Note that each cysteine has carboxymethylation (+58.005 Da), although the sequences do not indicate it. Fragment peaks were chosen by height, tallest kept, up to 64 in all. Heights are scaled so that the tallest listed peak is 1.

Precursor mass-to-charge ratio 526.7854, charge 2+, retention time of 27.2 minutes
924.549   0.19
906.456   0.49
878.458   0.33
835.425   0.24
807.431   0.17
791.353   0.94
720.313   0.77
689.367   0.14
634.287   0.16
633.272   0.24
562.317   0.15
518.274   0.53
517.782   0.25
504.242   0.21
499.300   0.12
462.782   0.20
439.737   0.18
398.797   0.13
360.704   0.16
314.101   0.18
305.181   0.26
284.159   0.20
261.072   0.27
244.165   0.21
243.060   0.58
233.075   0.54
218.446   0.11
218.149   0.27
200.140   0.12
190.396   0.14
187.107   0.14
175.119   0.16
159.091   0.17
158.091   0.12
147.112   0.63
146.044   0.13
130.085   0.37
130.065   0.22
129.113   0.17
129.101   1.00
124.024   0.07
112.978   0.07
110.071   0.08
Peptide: RKYNWSAK (confidence 95%)
PTMs: none
Precursor mass error: -0.1 ppm
Backbone bonds with an ion: 3 of 7
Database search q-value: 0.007
From protein: Large ribosomal subunit protein eL37 (RPL37, P61927)
Location: 45-52
Order not shown by the fragments: R1-W5
What each peak is: y1-H2O (129.101), a1 (129.113), y1-NH3 (130.085), y1 (147.112), imm(W) (159.091), y2-H2O (200.140), y2 (218.149), y3 (305.181), p-H2O 2+ (517.782), p-NH3 2+ (518.274), b6 (835.425), y7-H2O (878.458), b7 (906.456)

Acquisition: The sample was prepared from Homo sapiens. Recorded for this sample: material: immortalized podocytes, streptavidin pulldown; treatment: BioID bait Rac1; genotype: nucleotide-free mutant. Proteins were proteolysed with trypsin. The instrument was Orbitrap Fusion.